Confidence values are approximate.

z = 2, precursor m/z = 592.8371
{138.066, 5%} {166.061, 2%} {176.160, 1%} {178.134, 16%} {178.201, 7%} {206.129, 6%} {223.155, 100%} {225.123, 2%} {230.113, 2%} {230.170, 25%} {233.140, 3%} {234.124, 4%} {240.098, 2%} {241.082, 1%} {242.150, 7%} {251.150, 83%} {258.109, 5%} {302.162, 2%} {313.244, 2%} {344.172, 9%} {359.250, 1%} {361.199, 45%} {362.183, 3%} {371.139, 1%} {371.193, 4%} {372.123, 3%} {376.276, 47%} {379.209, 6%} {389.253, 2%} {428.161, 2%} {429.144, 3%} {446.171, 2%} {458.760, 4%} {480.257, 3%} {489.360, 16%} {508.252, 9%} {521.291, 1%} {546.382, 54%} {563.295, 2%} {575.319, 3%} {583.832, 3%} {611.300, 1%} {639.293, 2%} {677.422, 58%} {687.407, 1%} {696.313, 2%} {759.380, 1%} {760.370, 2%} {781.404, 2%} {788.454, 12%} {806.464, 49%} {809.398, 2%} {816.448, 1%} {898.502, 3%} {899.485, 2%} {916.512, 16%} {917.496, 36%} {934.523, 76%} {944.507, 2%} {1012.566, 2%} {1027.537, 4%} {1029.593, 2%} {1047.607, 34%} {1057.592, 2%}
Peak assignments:
376.276 → y1
489.360 → y2
546.382 → y3
677.422 → y4
806.464 → y5
934.523 → y6
1047.607 → y7
251.150 → b2
379.209 → b3
508.252 → b4
639.293 → b5
696.313 → b6
809.398 → b7
359.250 → y1-NH3
788.454 → y5-H2O
916.512 → y6-H2O
917.496 → y6-NH3
458.760 → y6-H2O^2
1029.593 → y7-H2O
233.140 → b2-H2O
361.199 → b3-H2O
362.183 → b3-NH3
223.155 → a2
480.257 → a4
611.300 → a5
781.404 → a7
583.832 → precursor-H2O^2
230.113 → internal QE-CO
240.098 → internal QE-H2O
242.150 → internal LQ
258.109 → internal QE
371.193 → internal LQE
446.171 → internal QEMG
230.170 → tag ion
Potential peptides:
1. HLQEMGLK(tmt) (very high, 99%)
Modifications: a TMT 6/10/11-plex tag on K8; Molecular formula: C49[13C]4H90N13[15N]O14S; Calculated monoisotopic mass: 1183.6586 Da; Precursor error: +0.9 ppm; Matched intensity: 88%; Cleavages seen: 7 of 7; Source protein: Alanine--glyoxylate aminotransferase (Agxt, O35423); Protein positions: 323-330; Taxon: Mus musculus; Neutral mass: 1183.660 Da; Order taken from the database: none

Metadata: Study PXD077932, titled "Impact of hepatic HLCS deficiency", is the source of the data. Derived from Mus musculus. Conditions of this sample: run type: fraction series; material: liver; genotype: Hlcs floxed; time: 24 h fasted; tmt mix: eGFP-injected control and iCre-injected Hlcs liver knockout; fraction: 16. Peptides were generated by digestion with trypsin. For these measurements the instrument was Orbitrap Fusion Lumos and fragmentation was done by HCD.